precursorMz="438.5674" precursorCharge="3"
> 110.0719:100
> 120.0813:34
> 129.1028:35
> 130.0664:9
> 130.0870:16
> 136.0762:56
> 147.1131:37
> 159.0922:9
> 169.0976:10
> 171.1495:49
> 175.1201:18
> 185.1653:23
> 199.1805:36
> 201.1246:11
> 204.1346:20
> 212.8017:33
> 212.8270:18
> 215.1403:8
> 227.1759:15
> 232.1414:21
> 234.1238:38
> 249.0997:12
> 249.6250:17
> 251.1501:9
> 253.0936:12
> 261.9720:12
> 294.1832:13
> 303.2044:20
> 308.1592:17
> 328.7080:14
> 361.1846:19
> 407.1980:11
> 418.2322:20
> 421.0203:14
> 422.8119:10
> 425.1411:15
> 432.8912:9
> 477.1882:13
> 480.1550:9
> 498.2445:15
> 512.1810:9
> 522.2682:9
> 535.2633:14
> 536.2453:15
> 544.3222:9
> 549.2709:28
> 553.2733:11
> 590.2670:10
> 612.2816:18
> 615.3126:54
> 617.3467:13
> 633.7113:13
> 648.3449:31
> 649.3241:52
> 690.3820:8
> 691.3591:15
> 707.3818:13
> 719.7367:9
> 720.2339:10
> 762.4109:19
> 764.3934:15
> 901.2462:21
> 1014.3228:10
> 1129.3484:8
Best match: NLHTSIVMDVGK (confidence 99%)
PTMs: none | Chemical formula: C56H96N16O18S | Monoisotopic mass: 1312.6809 Da | Bond coverage: 7 of 11 | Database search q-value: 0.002 | Source protein: Xanthine dehydrogenase/oxidase (xdh, E7F022) | Neutral mass: 1312.680 Da
Interpreted peaks: 110.07 -> Imm-H; 129.10 -> y1-H2O; 130.09 -> y1-NH3; 147.11 -> y1; 204.13 -> y2; 303.20 -> y3; 418.23 -> y4; 432.89 -> prec-NH3+++; 535.26 -> b5-H2O; 536.25 -> b5-NH3; 549.27 -> y5; 553.27 -> b5; 648.34 -> y6

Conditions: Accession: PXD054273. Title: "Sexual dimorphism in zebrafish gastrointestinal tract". The sample material stems from Danio rerio. Experimental condition: material: gastrointestinal tract. Digestion was done with trypsin. Instrument: Q Exactive HF (fragmentation by HCD).